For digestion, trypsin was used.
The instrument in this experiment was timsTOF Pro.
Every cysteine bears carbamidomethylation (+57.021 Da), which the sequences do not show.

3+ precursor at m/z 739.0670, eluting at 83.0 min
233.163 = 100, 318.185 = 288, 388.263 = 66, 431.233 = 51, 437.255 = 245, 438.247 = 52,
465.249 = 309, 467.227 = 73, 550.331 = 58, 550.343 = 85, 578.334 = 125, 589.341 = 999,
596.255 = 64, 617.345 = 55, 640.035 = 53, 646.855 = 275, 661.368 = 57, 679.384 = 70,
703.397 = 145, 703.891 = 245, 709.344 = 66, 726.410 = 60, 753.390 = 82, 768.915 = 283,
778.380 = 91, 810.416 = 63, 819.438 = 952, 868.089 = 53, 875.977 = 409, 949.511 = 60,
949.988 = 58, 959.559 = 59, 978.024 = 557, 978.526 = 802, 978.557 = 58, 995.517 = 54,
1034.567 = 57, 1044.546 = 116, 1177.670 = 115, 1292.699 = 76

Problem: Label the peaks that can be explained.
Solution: 233.163 a2, 318.185 b3, 388.263 y4, 437.255 a4, 465.249 b4, 550.343 a5, 578.334 b5, 589.341 y12^2, 646.855 y13^2, 661.368 b6-H2O, 679.384 b6, 703.397 y14^2, 768.915 y15^2, 810.416 b7, 819.438 y16^2, 875.977 y17^2, 949.511 y18^2, 949.988 b18^2, 978.024 y19^2, 978.526 y19^2 iso1, 1034.567 y20^2, 1177.670 y12, 1292.699 y13

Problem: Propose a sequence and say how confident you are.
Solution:
  FLGFITMIDPPRPGVADAVAK (very high, 99%)

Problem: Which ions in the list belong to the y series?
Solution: y4, y12, y13, y14, y15, y16, y17, y18, y19 and y20.

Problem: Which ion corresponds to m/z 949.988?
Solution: m/z 949.988 is labelled b18^2, which refers to the first 18 residues (FLGFITMIDPPRPGVADA), charge 2+.